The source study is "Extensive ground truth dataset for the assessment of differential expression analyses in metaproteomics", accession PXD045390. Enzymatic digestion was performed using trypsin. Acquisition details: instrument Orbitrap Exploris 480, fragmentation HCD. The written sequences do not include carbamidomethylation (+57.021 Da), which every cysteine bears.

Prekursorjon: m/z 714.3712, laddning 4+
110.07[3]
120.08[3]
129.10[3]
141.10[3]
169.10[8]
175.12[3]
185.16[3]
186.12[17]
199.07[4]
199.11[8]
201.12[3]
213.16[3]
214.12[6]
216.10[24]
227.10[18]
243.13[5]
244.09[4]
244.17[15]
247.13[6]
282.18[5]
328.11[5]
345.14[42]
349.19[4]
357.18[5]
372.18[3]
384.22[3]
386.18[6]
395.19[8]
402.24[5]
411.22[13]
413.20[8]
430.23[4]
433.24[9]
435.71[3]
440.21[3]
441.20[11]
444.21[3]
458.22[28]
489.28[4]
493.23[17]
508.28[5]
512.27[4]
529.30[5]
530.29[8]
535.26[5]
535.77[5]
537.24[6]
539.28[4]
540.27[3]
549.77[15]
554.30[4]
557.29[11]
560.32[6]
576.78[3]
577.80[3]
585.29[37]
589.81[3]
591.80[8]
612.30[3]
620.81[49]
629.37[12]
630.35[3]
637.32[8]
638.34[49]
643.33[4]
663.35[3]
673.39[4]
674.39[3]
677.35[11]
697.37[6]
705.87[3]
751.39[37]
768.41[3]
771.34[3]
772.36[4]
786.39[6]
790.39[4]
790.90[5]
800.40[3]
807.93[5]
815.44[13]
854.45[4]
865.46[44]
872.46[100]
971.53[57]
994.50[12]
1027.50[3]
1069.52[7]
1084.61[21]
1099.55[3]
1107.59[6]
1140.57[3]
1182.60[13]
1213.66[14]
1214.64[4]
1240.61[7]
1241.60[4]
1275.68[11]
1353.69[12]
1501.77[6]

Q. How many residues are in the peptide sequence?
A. Residues: 28.

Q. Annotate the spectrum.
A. y1 +R at 175.12; y5 at 489.28; y6 +A at 560.32; y7 +H at 697.37; y7 2+ at 349.19; y8 +A at 768.41; y9 +P at 865.46; y9 2+ at 433.24; y10 +E at 994.50; y11 +L at 1107.59; y11 2+ at 554.30; y12 2+ +A at 589.81; y13 +P at 1275.68; y13 2+ at 638.34; y15 +PE at 1501.77; y15 2+ at 751.39; y16 2+ +L at 807.93; b2 +NV at 214.12; b5 +GHE at 537.24; b7 2+ +PH at 386.18; b8 2+ +V at 435.71; b9 2+ +D at 493.23; b10 2+ +L at 549.77; b11 2+ +A at 585.29; b12 +A at 1240.61; b12 2+ at 620.81; b13 +L at 1353.69; b13 2+ at 677.35; b15 2+ +PE at 790.39; b11-NH3 2+ at 576.78; b12-NH3 2+ at 612.30; a2 at 186.12; PA-CO internal at 141.10; PA internal at 169.10; EP-CO internal at 199.11; EP internal at 227.10; LE internal at 243.13; ALP internal at 282.18; PEPA internal at 395.19; ALPE internal at 411.22; PEPAL internal at 508.28; PEPALE internal at 637.32; Imm-H at 110.07; b15 2+ isotope at 790.90

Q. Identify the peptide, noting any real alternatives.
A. NVGHEPHVDLAALPEPALEPAHAGSGIR
Probability: 99%
Probably mixed in: TNELVGWVQGTPK, charge 2, m/z 714.88; its peaks: b2 at 216.10; y2 at 244.17; b3 at 345.14; y4 at 402.24; b4 at 458.22; y5 at 530.29; b5 at 557.29; b7 at 800.40; y7 at 815.44; y8 at 872.46; y9 at 971.53; y10 at 1084.61; y11 at 1213.66